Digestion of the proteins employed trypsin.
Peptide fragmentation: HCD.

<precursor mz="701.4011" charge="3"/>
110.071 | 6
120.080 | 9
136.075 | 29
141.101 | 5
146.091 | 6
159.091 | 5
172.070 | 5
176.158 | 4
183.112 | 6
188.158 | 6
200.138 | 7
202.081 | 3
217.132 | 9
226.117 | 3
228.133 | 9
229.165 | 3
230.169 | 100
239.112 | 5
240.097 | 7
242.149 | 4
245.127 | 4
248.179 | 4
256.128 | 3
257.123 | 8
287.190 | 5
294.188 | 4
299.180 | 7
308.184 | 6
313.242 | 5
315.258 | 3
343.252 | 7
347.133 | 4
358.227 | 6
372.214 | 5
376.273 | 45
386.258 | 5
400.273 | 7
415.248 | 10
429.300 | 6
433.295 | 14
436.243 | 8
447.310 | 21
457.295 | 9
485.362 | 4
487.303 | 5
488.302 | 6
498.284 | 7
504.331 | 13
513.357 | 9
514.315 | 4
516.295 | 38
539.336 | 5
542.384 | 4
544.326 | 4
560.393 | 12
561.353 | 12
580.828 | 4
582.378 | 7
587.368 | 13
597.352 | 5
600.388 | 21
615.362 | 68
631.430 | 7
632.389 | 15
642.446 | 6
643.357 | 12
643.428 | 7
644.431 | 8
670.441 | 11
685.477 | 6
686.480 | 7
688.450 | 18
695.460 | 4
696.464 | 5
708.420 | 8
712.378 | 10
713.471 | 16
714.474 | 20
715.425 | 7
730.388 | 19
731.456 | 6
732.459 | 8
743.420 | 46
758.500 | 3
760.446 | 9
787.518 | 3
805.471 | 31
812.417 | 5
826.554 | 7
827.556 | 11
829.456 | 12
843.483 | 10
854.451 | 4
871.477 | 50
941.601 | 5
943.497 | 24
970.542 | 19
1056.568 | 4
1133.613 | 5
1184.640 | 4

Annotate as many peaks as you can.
{"imm F": 120.08, "cleaved tag": 230.17, "b1": 358.23, "y1": 376.27, "a2": 429.30, "y2": 433.30, "b2": 457.30, "b3": 514.32, "y3-NH3": 544.33, "y3": 561.35, "a4": 615.36, "b4": 643.36, "y4": 708.42, "b5-H2O": 712.38, "b5": 730.39, "y5": 805.47, "b6": 829.46, "b7": 943.50, "b9": 1184.64}

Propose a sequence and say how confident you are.
* [+229.1629]-QVGESVNLQIPFQGK[+229.1629] (0.99)